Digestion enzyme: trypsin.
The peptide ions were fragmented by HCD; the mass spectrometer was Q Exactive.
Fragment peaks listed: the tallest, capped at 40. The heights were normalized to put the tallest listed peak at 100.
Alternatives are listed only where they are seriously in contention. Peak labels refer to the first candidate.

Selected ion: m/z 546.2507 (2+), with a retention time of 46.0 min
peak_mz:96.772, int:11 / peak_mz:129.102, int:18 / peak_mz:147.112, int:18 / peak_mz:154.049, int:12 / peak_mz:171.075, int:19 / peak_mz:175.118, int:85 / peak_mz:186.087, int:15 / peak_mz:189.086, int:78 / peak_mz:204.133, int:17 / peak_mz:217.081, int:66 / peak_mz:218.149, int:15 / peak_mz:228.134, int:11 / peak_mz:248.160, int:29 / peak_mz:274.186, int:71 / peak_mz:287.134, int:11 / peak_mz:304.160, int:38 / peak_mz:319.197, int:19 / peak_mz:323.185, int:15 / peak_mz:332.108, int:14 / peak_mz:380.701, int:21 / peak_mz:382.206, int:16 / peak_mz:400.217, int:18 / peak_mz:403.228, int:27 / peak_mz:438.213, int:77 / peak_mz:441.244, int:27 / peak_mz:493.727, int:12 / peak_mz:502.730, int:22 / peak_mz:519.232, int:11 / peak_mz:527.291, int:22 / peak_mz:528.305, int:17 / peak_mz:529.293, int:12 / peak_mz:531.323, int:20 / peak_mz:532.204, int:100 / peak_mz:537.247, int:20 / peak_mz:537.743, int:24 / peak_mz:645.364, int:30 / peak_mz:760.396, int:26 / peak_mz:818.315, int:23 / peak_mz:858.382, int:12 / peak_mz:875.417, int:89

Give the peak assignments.
175.118 is y(1) +R, 274.186 is y(2) +V, 403.228 is y(3) +E, 531.323 is y(4) +K, 645.364 is y(5) +N, 323.185 is y(5)²⁺, 760.396 is y(6) +D, 380.701 is y(6)²⁺, 875.417 is y(7) +D, 438.213 is y(7)²⁺, 502.730 is y(8)²⁺ +E, 217.081 is b(2) +SE, 332.108 is b(3) +D, 818.315 is b(7), 493.727 is y(8)-H2O²⁺, 189.086 is a(2), 537.247 is precursor-H2O²⁺

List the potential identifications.
1) SEDDNKEVR: 0.99

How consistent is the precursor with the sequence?
Computed m/z 546.2518, giving -2.0 ppm error.